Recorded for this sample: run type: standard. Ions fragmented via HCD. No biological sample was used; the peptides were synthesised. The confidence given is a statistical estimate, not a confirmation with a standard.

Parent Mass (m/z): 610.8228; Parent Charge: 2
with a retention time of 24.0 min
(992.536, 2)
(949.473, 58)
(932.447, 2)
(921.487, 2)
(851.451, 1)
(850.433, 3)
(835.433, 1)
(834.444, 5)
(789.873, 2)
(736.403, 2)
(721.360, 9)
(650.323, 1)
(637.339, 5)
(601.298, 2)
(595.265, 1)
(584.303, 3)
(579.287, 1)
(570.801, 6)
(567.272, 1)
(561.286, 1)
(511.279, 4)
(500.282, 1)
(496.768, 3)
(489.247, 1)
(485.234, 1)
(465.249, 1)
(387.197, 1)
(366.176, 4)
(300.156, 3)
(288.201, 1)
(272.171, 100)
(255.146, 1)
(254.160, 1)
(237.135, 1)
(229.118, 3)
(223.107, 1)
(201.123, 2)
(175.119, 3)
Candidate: VEAANVHIDPR - 99%
Chemical formula: C52H85N17O17 | Bonds covered: 9 of 10 | Measured neutral mass: 1219.631 Da
Ions assigned: 272.171 is y(2)+, 949.473 is b(9)+, 721.360 is b(7)+, 637.339 is y(5)+, 834.444 is b(8)+, 366.176 is HID internal, 229.118 is b(2)+, 175.119 is y(1)+, 584.303 is b(6)+, 300.156 is b(3)+, 496.768 is y(9)++, 932.447 is b(9)-NH3+, 992.536 is y(9)+, 736.403 is y(6)+, 201.123 is a(2)+, 921.487 is y(8)+, 567.272 is b(6)-NH3+, 237.135 is VH internal, 387.197 is y(3)+, 561.286 is y(10)++, 500.282 is y(4)+, 254.160 is y(2)-H2O+, 485.234 is b(5)+, 255.146 is y(2)-NH3+